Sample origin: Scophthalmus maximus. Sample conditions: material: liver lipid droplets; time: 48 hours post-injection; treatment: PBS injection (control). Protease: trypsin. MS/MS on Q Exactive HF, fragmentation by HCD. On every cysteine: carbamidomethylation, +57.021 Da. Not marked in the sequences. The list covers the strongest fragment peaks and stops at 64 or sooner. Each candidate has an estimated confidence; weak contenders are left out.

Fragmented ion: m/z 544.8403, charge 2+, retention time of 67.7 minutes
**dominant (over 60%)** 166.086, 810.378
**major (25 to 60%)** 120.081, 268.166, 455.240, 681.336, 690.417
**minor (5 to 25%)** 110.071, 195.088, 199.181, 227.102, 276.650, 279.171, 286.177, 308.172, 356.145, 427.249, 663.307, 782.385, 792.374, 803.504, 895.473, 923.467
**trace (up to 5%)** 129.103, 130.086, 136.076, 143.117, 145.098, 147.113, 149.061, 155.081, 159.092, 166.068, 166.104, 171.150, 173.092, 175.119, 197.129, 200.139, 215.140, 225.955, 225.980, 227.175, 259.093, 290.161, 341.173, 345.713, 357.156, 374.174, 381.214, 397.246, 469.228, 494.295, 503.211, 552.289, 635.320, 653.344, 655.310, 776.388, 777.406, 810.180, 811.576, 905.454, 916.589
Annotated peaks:
y1 +K: 147.113
y3 +SF: 381.214
y4 +L: 494.295
y6 +PV: 690.417
y6++: 345.713
y7 +I: 803.504
y8 +L: 916.589
b2 +AT: 173.092
b3 +L: 286.177
y1-H2O: 129.103
y1-NH3: 130.086
b2-H2O: 155.081
b3-H2O: 268.166
a2: 145.098
int(PVLS): 397.246
immonium F: 120.081
Putative IDs: {"ATLIPVLSFK": "99%"}
Modified residues: none | Precursor mass error: +1.8 ppm | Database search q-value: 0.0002 | Neutral mass: 1087.666 Da | Residues whose order the peaks leave open: A1-T2, P5-V6, S8-F9